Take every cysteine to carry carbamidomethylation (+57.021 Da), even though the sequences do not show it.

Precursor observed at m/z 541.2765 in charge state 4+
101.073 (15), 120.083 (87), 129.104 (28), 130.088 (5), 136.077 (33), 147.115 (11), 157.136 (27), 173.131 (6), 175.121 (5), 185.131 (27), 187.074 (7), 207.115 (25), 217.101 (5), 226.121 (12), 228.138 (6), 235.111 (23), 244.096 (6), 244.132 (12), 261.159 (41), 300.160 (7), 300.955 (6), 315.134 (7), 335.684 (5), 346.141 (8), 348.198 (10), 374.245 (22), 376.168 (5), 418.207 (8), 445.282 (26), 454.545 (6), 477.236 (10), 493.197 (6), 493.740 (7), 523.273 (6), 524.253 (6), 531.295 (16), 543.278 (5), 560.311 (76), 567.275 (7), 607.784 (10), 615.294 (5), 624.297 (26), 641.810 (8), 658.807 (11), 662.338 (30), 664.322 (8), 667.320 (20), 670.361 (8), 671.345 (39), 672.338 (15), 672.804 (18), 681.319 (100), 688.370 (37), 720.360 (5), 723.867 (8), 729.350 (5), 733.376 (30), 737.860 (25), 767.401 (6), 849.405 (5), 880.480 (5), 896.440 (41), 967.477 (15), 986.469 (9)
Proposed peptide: FSEEKVEHFNNLQDALNK [firm, 99%]
Formula: C95H144N26O32; Calculated monoisotopic mass: 2161.0440 Da; Explained intensity: 67%; Backbone bonds with an ion: 15 of 17; Neutral mass: 2161.077 Da; Order not fixed by the main ion series: K5-V6
Interpreted peaks: 147.115 y1, 261.159 y2, 374.245 y3, 445.282 y4, 560.311 y5, 688.370 y6, 672.338 y17^3, 235.111 b2, 493.197 b4, 720.360 b6, 849.405 b7, 986.469 b8, 493.740 b8^2, 567.275 b9^2, 624.297 b10^2, 681.319 b11^2, 454.545 b11^3, 737.860 b12^2, 129.104 y1-18, 130.088 y1-17, 244.132 y2-17, 543.278 y5-17, 670.361 y6-18, 671.345 y6-17, 335.684 y6-18^2, 217.101 b2-18, 346.141 b3-18, 615.294 b10-18^2, 672.804 b11-17^2, 729.350 b12-17^2, 207.115 a2, 187.074 internal DA, 228.138 internal NL, 244.096 internal QD, 300.160 internal DAL, 315.134 internal QDA, 376.168 internal FNN, 101.073 imm(Q), 120.083 imm(F)
Likely co-fragmented peptide: IAYAMLQDR/2 at m/z 540.79, with 175.121 y1, 185.131 b2, 348.198 b3, 418.207 y3, 531.295 y4, 662.338 y5, 733.376 y6, 896.440 y7, 967.477 y8

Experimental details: Conditions of this sample: material: bacterial cells; medium: meat simulation medium; time: exponential growth phase. Proteolysis: trypsin. Instrument used: Q Exactive HF-X. Fragmentation used: HCD.